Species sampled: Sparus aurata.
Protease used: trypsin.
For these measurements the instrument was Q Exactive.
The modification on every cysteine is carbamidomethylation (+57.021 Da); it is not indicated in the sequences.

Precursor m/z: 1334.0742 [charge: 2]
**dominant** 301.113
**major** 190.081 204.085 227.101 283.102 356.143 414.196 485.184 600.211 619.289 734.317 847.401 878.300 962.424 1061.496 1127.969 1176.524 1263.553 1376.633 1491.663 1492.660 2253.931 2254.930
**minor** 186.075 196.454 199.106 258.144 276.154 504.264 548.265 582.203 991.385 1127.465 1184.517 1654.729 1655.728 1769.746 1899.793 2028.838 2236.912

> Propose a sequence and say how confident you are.
DGQLPEEEDYDLSDVDLDDDLEK
Chance of being right: 0.99

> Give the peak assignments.
b3 (301.113) | y19 isotope (2254.930) | y11 (1263.553) | int. PEEED (600.211) | y8 (962.424) | y7 (847.401) | int. PEE (356.143) | int. PE (227.101) | y12 (1376.633) | y19++ isotope (1127.969) | y19 (2253.931) | y5 (619.289) | int. PEEE (485.184) | y6 (734.317) | b3-H2O (283.102) | y10 (1176.524) | y13 isotope (1492.660) | y9 (1061.496) | y13 (1491.663) | b4 (414.196) | y14 isotope (1655.728) | y15 (1769.746) | int. PE-CO (199.106) | y14 (1654.729) | y2-H2O (258.144) | y4 (504.264) | y19-NH3 (2236.912) | y19++ (1127.465) | y2 (276.154)